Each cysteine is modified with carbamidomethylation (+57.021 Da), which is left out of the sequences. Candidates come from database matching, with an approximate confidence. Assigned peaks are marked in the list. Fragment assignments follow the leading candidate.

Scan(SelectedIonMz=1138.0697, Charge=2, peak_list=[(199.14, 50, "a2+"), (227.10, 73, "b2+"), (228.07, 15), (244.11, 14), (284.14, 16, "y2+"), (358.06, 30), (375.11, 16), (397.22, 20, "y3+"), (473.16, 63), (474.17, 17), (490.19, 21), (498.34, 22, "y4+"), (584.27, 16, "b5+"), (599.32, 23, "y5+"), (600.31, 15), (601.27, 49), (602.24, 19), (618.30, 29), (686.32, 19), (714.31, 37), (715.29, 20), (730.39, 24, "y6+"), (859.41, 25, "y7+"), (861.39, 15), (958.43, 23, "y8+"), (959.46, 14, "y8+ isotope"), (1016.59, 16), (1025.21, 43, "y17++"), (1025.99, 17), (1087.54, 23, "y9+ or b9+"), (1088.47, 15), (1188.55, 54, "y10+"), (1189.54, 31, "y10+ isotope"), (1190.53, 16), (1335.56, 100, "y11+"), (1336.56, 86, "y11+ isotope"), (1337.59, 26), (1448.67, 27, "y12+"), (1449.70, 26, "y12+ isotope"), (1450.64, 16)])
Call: LIPEMDQIFTEVEMTTLEK[Label:13C(6)15N(2)]
Reliability: secure
PTMs: a heavy SILAC label on K19
Formula: C94[13C]6H163N19[15N]2O34S2
Mass error: -0.3 ppm
Share of listed intensity explained: 59%
Bond coverage: 12 of 18
Protein: Hypoxia up-regulated protein 1 (HYOU1, Q9Y4L1)
Location: 841-859
Neutral mass: 2274.125 Da
Order not shown by the fragments: P3-M5, D6-Q7, T10-E11, E18-K19

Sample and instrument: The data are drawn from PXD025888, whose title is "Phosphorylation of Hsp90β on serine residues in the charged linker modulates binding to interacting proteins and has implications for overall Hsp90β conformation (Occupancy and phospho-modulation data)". Sample organism: Homo sapiens. The experiment used Orbitrap Fusion as its mass spectrometer. Expect fragment mass errors of up to 0.5 m/z.